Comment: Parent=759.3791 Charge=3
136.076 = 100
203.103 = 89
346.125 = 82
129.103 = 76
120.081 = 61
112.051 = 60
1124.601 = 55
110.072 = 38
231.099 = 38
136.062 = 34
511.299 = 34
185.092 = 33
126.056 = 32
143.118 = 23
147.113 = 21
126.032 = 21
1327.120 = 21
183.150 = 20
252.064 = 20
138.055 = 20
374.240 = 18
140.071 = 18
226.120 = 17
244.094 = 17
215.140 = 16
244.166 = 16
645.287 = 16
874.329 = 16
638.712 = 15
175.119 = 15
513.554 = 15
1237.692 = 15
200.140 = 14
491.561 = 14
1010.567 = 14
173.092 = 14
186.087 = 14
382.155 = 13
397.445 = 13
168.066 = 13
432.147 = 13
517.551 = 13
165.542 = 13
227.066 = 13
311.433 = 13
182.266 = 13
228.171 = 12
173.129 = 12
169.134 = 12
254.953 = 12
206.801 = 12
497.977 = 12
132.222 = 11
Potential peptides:
1. TEDMANLTYLNEASVIHNLK - 90%
PTMs: none
Elemental formula: C98H158N26O34S
Precursor mass error: +0.0 ppm
Matched intensity: 43%
Precursor neutral mass: 2275.115 Da
Order taken from the database: T1-E2, M4-Y9, E12-I16, N18-L19
Peaks accounted for:
* 147.11 = y1
* 374.24 = y3
* 511.30 = y4
* 1010.57 = y9
* 1124.60 = y10
* 1237.69 = y11
* 231.10 = b2
* 346.13 = b3
* 129.10 = y1-H2O
* 203.10 = a2
* 110.07 = imm. H
* 136.08 = imm. Y

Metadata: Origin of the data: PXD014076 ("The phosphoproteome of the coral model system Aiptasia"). Sample: Exaiptasia diaphana. Recorded for this sample: material: whole anemones; extract: TiO2 phosphopeptide enrichment after high pH fractionation. The digestion used trypsin. Multiply charged fragments may be listed at their singly charged m/z, since the data were charge-deconvoluted.